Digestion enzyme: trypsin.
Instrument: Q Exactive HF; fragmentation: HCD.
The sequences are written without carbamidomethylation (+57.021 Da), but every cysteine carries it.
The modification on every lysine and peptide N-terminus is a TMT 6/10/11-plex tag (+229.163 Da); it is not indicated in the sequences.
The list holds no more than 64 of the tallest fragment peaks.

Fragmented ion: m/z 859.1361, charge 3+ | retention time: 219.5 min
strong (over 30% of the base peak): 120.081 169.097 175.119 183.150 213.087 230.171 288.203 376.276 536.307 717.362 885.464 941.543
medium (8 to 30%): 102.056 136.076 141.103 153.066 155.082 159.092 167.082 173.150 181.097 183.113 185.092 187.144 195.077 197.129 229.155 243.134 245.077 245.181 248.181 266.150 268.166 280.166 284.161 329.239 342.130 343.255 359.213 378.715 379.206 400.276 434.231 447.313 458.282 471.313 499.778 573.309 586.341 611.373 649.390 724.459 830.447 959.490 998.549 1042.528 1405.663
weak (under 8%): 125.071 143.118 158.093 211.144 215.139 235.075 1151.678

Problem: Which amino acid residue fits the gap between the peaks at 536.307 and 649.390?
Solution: For a gap of 113.083, the match is leucine or isoleucine (L/I), with residue mass 113.084.

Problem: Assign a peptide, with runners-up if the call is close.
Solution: LGADNGQLVFVPDEIEICK - high

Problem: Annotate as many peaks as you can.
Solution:
102.06 → immonium E
120.08 → immonium F
230.17 → whole tag
342.13 → PDE internal
343.26 → b1
376.28 → y1
400.28 → b2
471.31 → b3
536.31 → y2
586.34 → b4
649.39 → y3
885.46 → b7
998.55 → b8

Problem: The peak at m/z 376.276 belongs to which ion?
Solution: That's y1 at m/z 376.276, in other words the last residue (K), charge 1+.